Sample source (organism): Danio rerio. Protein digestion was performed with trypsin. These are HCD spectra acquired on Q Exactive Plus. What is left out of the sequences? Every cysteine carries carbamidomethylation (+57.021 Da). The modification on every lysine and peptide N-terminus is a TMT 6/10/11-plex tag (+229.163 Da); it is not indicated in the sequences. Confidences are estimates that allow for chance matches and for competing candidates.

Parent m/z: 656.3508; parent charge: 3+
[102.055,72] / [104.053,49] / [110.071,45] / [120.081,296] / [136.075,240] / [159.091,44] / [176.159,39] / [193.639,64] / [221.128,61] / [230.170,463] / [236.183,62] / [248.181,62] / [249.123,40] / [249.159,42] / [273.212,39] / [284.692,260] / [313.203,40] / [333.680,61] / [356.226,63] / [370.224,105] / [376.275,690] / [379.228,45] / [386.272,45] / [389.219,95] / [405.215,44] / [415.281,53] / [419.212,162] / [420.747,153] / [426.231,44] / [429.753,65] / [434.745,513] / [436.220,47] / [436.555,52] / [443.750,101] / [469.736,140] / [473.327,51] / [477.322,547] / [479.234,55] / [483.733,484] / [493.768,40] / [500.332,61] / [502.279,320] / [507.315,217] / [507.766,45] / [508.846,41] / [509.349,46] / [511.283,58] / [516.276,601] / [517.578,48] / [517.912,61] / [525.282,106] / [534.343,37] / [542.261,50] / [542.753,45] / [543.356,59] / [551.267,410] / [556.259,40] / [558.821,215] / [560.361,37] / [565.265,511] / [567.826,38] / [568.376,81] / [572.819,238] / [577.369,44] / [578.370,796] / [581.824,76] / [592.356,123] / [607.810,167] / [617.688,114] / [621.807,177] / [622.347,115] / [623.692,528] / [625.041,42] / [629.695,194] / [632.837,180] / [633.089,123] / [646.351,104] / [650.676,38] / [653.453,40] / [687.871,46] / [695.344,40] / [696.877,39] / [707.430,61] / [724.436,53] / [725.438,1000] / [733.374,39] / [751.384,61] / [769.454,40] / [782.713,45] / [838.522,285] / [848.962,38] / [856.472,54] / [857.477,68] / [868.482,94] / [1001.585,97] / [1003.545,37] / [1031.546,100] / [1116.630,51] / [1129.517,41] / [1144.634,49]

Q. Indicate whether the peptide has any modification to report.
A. Yep: phosphorylation on S3.

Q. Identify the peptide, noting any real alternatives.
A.
1. RLS(+79.97)GNEYIFTTK (0.99)

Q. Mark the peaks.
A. 376.275 y1 | 477.322 y2 | 578.370 y3 | 725.438 y4 | 838.522 y5 | 1001.585 y6 | 386.272 b1 | 193.639 b1++ | 333.680 b3++ | 419.212 b5++ | 483.733 b6++ | 1129.517 b7 | 565.265 b7++ | 621.807 b8++ | 695.344 b9++ | 560.361 y3-H2O | 707.430 y4-H2O | 568.376 b3-H3PO4 | 284.692 b3-H3PO4++ | 313.203 b4-H3PO4++ | 370.224 b5-H3PO4++ | 868.482 b6-H3PO4 | 434.745 b6-H3PO4++ | 1031.546 b7-H3PO4 | 516.276 b7-H3PO4++ | 556.259 b7-H2O++ | 1144.634 b8-H3PO4 | 572.819 b8-H3PO4++ | 646.351 b9-H3PO4++ | 696.877 b10-H3PO4++ | 623.692 prec-H3PO4+++ | 650.676 prec-NH3+++ | 221.128 int FT-CO | 249.123 int FT | 102.055 imm. E | 120.081 imm. F | 136.075 imm. Y | 230.170 cleaved tag

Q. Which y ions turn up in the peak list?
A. y1, y2, y3, y4, y5 and y6.

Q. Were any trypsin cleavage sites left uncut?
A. The chain stayed uncut after R1, which makes 1.

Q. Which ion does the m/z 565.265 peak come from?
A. It is b7++ at m/z 565.265: the first 7 residues (RLSGNEY), charge 2+.

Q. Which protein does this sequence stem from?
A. High affinity cAMP-specific and IBMX-insensitive 3',5'-cyclic phosphodiesterase 8A isoform X1 (pde8a, A0AC58HUM1), residues 442 to 453.